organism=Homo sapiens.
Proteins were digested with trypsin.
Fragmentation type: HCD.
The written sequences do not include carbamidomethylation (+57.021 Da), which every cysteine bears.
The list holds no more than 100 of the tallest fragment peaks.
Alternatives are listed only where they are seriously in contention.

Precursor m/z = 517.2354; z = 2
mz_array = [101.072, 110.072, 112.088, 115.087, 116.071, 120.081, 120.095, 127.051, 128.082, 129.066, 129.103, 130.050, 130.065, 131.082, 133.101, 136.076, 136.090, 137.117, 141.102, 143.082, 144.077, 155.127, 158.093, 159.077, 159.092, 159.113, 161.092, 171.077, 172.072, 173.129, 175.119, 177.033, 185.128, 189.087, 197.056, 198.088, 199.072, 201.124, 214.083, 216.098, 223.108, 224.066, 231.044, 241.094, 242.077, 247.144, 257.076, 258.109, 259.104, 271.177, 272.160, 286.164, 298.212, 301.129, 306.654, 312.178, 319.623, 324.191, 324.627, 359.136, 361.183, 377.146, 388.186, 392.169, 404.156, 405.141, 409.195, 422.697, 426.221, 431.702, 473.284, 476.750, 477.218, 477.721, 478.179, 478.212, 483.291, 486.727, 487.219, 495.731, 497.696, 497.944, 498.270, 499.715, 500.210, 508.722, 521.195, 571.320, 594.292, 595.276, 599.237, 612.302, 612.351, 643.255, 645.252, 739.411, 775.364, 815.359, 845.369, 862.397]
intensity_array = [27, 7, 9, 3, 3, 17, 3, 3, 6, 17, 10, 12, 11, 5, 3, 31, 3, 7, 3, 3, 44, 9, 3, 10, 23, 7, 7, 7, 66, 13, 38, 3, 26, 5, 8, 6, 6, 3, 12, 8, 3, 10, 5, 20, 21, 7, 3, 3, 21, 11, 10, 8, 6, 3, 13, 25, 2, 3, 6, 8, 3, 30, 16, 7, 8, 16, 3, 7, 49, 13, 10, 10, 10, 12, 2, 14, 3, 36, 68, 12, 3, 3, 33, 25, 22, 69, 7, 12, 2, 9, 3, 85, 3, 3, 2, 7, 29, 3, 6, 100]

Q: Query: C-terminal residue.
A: Arginine (R).

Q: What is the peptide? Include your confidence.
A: [+43.0058]-QSYWNHR
Probability correct: 99%
Runners-up: none in contention

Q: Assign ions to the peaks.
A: 175.119 (y1); 312.178 (y2); 426.221 (y3); 612.302 (y4); 306.654 (y4²⁺); 775.364 (y5); 388.186 (y5²⁺); 862.397 (y6); 431.702 (y6²⁺); 172.072 (b1); 259.104 (b2); 158.093 (y1-NH3); 409.195 (y3-NH3); 594.292 (y4-H2O); 595.276 (y4-NH3); 845.369 (y6-NH3); 422.697 (y6-H2O²⁺); 241.094 (b2-H2O); 242.077 (b2-NH3); 404.156 (b3-H2O); 405.141 (b3-NH3); 144.077 (a1); 508.722 (precursor-NH3²⁺); 301.129 (internal WN); 101.072 (imm(Q)); 110.072 (imm(H)); 112.088 (imm(R-NH3)); 136.076 (imm(Y)); 159.092 (imm(W))

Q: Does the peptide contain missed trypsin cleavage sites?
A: No missed sites.

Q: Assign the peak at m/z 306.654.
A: m/z 306.654 is y4²⁺: the last 4 residues (WNHR), charge 2+.